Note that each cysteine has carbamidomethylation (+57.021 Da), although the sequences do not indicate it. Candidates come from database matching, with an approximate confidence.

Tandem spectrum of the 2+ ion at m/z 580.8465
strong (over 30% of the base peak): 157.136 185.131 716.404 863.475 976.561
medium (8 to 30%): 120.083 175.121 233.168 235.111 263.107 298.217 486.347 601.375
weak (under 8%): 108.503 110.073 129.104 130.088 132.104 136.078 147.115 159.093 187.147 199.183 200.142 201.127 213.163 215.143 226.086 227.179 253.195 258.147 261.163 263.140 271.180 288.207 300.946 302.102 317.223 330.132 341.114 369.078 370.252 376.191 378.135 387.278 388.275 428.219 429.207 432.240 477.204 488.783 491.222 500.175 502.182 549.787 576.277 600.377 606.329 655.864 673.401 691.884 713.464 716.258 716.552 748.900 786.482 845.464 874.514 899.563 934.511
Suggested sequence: ALIFDDVVIR
Conf.: 0.99
Could also be: -
PTMs: none
Precursor mass error: +15.8 ppm
Cleavages seen: 8 of 9
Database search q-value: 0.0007
Organism: Brochothrix thermosphacta
Measured neutral mass: 1159.678 Da
Order not shown by the fragments: A1-L2
Annotated peaks: {"175.121": "y1", "288.207": "y2", "387.278": "y3", "486.347": "y4", "601.375": "y5", "716.404": "y6", "863.475": "y7", "432.240": "y7^2", "976.561": "y8", "488.783": "y8^2", "185.131": "b2", "298.217": "b3", "271.180": "y2-17", "370.252": "y3-17", "845.464": "y7-18", "157.136": "a2", "199.183": "internal LI-28", "213.163": "internal VI", "227.179": "internal LI", "233.168": "internal IF-28", "235.111": "internal FD-28", "261.163": "internal IF", "263.107": "internal FD", "330.132": "internal DDV", "376.191": "internal IFD", "378.135": "internal FDD", "429.207": "internal DDVV", "477.204": "internal FDDV", "491.222": "internal IFDD", "120.083": "Imm-F"}

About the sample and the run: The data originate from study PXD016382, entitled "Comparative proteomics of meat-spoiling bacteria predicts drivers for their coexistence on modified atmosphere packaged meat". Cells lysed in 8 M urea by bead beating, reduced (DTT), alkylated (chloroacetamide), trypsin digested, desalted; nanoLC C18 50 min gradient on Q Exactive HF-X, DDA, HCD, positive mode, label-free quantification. Protease used: trypsin. Tandem mass spectra were obtained on Q Exactive HF-X by means of HCD fragmentation.